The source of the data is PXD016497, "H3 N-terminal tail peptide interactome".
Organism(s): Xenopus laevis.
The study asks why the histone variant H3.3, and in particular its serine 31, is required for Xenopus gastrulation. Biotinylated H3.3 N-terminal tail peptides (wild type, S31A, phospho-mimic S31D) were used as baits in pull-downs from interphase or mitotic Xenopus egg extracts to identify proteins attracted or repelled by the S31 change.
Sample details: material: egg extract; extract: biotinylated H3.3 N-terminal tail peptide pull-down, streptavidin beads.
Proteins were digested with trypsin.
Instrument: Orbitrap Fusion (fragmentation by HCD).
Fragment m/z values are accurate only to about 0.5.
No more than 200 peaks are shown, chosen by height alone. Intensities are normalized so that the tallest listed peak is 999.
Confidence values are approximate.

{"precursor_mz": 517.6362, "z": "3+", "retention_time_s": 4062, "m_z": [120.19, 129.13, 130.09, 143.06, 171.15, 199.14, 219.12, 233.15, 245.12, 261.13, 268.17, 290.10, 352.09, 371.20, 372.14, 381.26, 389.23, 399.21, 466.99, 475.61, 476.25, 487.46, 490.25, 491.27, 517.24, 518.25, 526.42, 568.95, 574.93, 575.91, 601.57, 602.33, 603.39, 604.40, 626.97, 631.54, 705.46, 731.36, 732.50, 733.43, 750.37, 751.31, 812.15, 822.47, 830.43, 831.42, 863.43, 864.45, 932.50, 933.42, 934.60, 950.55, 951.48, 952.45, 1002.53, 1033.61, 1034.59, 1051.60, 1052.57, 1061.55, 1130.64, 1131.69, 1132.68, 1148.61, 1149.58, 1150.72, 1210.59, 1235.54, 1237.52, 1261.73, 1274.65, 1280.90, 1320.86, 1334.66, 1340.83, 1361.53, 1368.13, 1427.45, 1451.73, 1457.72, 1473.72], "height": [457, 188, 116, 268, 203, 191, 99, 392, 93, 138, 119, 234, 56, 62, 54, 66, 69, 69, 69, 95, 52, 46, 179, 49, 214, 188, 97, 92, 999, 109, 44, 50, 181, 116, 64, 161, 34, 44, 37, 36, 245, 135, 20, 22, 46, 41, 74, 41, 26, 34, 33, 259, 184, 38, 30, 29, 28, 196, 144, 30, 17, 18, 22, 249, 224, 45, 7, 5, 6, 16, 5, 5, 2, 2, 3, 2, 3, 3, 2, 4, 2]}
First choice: AAFLPTSIFLTNKK (50%); AAFLPTSLFLTNKK (50%)
These differ only by I and L, which have the same mass.
Fragment assignments (top candidate): 120.19 = Imm-F, 129.13 = y1-H2O or y2-H2O^2+, 143.06 = b2, 290.10 = b3, 371.20 = y3-H2O, 389.23 = y3, 475.61 = y8^2+, 490.25 = y4, 491.27 = y4 13C, 526.42 = y9^2+, 574.93 = y10^2+, 603.39 = y5, 631.54 = y11^2+, 731.36 = y13-H2O^2+, 750.37 = y6, 751.31 = y6 13C, 863.43 = y7, 864.45 = y7 13C, 932.50 = y8-H2O, 950.55 = y8, 951.48 = y8 13C, 1051.60 = y9, 1052.57 = y9 13C, 1061.55 = b10, 1148.61 = y10, 1149.58 = y10 13C, 1261.73 = y11